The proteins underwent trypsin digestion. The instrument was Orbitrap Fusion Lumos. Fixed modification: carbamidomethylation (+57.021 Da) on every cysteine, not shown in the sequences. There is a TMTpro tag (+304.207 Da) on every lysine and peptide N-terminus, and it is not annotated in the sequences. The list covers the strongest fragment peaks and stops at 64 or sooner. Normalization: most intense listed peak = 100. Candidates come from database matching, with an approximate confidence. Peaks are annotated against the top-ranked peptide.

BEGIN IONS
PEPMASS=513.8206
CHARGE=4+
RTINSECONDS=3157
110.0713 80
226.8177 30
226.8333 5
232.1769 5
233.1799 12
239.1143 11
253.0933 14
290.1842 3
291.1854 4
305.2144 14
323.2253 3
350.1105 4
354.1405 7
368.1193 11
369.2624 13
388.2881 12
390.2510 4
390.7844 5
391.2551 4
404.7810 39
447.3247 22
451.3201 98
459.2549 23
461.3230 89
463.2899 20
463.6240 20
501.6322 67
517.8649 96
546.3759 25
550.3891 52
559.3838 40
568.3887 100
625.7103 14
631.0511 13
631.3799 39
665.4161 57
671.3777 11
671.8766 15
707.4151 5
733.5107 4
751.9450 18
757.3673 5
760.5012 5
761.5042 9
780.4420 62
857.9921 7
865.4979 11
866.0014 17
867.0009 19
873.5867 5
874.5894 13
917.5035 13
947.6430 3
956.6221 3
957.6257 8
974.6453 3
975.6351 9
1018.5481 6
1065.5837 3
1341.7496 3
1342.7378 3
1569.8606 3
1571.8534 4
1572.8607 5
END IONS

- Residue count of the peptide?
  The peptide is 10 residues long.

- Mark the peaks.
  110.0713	imm H
239.1143	TH internal
253.0933	HD internal
305.2144	tag ion
354.1405	THD internal
368.1193	HDD internal
369.2624	b1++
404.7810	b2++
451.3201	y1+
459.2549	y5++
461.3230	b3++
463.2899	b7+++
463.6240	b7+++ isotope
501.6322	b8+++
517.8649	b4++
550.3891	y2+
559.3838	b5-H2O++
568.3887	b5++
665.4161	y3+
751.9450	b8++
780.4420	y4+
917.5035	y5+
1018.5481	y6+

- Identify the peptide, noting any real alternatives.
  KALLTHDDVK
Match confidence: confident
Alternatives: none close

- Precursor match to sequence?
  Taking 513.8213 as the calculated m/z, the error equals -1.3 ppm.

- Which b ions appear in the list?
  b1, b2, b3, b4, b5, b7 and b8.

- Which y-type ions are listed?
  y1, y2, y3, y4, y5 and y6.

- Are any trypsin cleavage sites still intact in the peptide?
  After K1; 1 in total.